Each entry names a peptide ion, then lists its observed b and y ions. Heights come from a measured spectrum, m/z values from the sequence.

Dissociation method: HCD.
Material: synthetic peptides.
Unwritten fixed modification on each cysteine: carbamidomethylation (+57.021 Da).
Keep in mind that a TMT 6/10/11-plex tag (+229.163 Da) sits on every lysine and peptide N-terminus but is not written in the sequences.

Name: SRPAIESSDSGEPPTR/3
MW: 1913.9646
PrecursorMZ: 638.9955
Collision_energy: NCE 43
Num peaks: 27
175.119 25 y1
235.640 4 y4 2+
237.155 5 b2 2+
317.202 2 b1
321.200 7 b4 2+
373.219 8 y3
377.742 2 b5 2+
442.264 14 b6 2+
470.272 100 y4
473.303 4 b2
485.780 7 b7 2+
529.296 6 b8 2+
586.809 50 b9 2+
630.325 12 b10 2+
656.336 7 y6
658.836 28 b11 2+
723.357 29 b12 2+
743.368 26 y7
771.883 2 b13 2+
858.395 5 y8
883.520 3 b6
945.427 7 y9
1032.459 7 y10
1161.502 4 y11
1172.611 3 b9
1316.664 3 b11
1442.676 3 y14

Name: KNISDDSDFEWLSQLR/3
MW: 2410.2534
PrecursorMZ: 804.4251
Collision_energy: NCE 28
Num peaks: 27
175.119 18 y1
288.203 3 y2
294.218 6 b1 2+
351.239 11 b2 2+
407.781 27 b3 2+
416.262 4 y3
451.297 18 b4 2+
503.294 21 y4
508.811 100 b5 2+
566.324 97 b6 2+
587.428 2 b1
609.840 13 b7 2+
616.378 14 y5
667.354 93 b8 2+
740.888 19 b9 2+
802.457 25 y6
814.555 1 b3
898.449 17 b11 2+
931.500 8 y7
954.991 9 b12 2+
998.507 3 b13 2+
1062.536 4 b14 2+
1078.568 13 y8
1119.078 4 b15 2+
1193.595 2 y9
1280.627 11 y10
1395.654 7 y11

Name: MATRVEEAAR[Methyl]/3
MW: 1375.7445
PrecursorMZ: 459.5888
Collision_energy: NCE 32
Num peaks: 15
189.135 9 y1
260.172 1 y2
331.209 7 y3
345.202 4 b4 2+
361.211 1 b1
432.248 4 b2
459.257 35 b6 2+
460.251 100 y4
508.778 3 y9 2+
523.779 4 b7 2+
533.295 2 b3
559.297 5 b8 2+
589.294 7 y5
594.816 7 b9 2+
688.362 4 y6

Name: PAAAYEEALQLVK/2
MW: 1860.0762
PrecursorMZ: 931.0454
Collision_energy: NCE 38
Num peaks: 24
327.223 3 b1
376.276 100 y1
398.260 56 b2
469.297 67 b3
475.344 46 y2
540.334 61 b4
588.428 34 y3
703.398 31 b5
716.487 25 y4
829.571 18 y5
832.440 34 b6
900.608 16 y6
961.483 46 b7
1029.651 11 y7
1032.520 52 b8
1145.604 33 b9
1158.693 10 y8
1273.663 31 b10
1321.756 15 y9
1386.747 15 b11
1392.794 11 y10
1463.831 8 y11
1485.815 8 b12
1534.868 2 y12

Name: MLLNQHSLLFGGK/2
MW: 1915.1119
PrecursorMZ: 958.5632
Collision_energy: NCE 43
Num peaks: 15
361.211 100 b1
376.276 20 y1
433.297 15 y2
474.295 81 b2
490.319 45 y3
587.379 38 b3
637.387 39 y4
701.422 37 b4
750.471 22 y5
829.480 35 b5
863.555 11 y6
950.587 20 y7
966.539 14 b6
1053.571 15 b7
1087.646 6 y8

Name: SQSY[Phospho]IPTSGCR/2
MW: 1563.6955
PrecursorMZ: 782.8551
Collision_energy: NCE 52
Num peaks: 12
175.119 78 y1
317.202 65 b1
335.150 10 y2
392.171 17 y3
445.261 64 b2
479.203 23 y4
532.293 100 b3
580.251 7 y5
677.304 29 y6
775.323 18 b4
790.388 4 y7
888.407 3 b5